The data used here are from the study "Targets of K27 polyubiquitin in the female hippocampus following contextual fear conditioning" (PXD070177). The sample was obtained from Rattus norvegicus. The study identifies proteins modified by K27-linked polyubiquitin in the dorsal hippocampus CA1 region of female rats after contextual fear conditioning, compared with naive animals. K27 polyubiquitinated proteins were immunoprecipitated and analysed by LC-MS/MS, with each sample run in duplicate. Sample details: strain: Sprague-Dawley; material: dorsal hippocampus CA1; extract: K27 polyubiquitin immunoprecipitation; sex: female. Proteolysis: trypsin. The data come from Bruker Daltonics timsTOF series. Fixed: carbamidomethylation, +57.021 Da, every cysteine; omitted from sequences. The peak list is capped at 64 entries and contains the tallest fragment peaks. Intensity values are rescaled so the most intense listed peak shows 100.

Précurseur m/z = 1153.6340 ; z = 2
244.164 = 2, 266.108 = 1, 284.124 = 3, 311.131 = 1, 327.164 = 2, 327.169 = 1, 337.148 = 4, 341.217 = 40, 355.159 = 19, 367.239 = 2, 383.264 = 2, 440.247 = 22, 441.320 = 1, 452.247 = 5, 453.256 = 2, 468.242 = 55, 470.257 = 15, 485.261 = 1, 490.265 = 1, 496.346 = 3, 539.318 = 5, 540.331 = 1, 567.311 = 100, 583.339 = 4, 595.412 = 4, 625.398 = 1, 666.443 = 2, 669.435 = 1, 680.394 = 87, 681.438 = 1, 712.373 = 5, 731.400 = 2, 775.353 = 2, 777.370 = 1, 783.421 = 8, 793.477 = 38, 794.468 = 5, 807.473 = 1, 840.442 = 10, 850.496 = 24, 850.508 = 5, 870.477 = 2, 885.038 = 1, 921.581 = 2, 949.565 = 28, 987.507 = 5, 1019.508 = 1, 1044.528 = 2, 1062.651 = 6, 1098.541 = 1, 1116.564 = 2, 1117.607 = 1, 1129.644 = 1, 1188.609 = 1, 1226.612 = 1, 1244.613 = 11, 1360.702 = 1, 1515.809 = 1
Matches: {"(pyro)-QATAIVLLGVIGAEFGAEIEPPK": "99%"}
Calculated monoisotopic mass: 2305.2569 Da | Precursor mass error: -1.5 ppm | Intensity explained: 87% | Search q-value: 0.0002 | Protein match: WD repeat-containing protein 7 (Wdr7, Q9ERH3) | Species: Rattus norvegicus | Neutral mass: 2305.253 Da | Order taken from the database: Q1-T3, G12-E14, A17-E18, P22-K23
Fragment ions:
* 567.311 = b6
* 680.394 = b7
* 468.242 = b5
* 341.217 = y3
* 793.477 = b8
* 949.565 = b10
* 440.247 = a5
* 355.159 = b4
* 470.257 = y4
* 1244.613 = y12
* 840.442 = y8
* 783.421 = y7
* 1062.651 = b11
* 850.508 = b9
* 452.247 = y4-H2O
* 539.318 = a6
* 987.507 = y9
* 337.148 = b4-H2O
* 583.339 = y5
* 284.124 = b3
* 327.164 = a4
* 244.164 = y2
* 870.477 = y17(2+)
* 383.264 = internal VLLG
* 1098.541 = y10-H2O
* 266.108 = b3-H2O
* 1226.612 = y12-H2O